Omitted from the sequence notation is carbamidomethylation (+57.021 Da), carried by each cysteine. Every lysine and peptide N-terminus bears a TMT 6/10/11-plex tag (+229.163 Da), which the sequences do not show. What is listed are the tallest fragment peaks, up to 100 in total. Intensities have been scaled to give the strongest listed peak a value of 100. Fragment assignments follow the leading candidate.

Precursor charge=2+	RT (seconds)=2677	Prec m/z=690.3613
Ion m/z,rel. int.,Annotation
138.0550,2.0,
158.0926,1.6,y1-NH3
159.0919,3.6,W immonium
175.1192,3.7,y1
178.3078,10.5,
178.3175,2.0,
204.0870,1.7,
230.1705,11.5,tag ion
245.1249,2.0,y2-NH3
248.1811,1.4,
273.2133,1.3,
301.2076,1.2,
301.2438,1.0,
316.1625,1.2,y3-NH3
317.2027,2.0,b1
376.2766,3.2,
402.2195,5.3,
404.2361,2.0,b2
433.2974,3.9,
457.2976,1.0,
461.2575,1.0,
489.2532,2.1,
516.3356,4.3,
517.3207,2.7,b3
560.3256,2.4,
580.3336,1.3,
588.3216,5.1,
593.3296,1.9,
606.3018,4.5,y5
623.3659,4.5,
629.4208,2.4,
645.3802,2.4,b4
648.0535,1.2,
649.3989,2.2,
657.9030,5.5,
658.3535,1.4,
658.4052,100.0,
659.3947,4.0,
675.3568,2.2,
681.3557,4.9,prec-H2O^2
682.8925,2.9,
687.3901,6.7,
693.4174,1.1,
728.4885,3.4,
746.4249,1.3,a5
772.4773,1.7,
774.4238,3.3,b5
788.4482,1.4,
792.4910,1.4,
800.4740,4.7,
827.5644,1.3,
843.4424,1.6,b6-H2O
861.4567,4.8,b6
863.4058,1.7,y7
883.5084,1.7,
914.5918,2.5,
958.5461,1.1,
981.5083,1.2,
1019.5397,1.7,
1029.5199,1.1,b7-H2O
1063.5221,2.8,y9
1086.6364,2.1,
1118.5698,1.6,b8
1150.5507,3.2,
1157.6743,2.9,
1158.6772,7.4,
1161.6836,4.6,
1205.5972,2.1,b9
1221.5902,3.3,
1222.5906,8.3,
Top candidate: SSLQESWASR (very strong)
Modified residues: only the fixed ones; Elemental formula: C56[13C]4H95N16[15N]O20; Calculated monoisotopic mass: 1378.7044 Da; Share of listed intensity explained: 21%; Bond coverage: 8 of 9
Probable co-eluting peptide: GDSVVLM[Oxidation]GK (2+), giving y1 376.2766; b2 402.2195; y2 433.2974; b3 489.2532; y3 580.3336; b4 588.3216; b5 687.3901; y4 693.4174; y5 792.4910; b6 800.4740

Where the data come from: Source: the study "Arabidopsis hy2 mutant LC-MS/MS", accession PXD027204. The sample material stems from Arabidopsis thaliana. Digestion: trypsin. MS2 spectra: HCD, acquired on Orbitrap Fusion Lumos.